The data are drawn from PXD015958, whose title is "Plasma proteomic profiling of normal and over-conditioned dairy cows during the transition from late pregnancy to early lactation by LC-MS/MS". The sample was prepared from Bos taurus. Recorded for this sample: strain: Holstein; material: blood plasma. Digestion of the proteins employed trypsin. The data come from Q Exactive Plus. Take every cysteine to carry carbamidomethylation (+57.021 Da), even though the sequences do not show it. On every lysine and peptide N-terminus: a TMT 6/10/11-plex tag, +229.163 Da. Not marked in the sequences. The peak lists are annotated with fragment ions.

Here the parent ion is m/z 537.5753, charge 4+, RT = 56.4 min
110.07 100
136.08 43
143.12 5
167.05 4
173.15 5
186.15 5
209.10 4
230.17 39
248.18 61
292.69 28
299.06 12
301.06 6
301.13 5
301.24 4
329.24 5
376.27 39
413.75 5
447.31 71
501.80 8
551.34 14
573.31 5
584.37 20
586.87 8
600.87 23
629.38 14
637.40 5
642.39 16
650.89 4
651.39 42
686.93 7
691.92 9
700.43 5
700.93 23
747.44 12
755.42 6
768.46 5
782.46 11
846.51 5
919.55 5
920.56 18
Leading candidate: not identified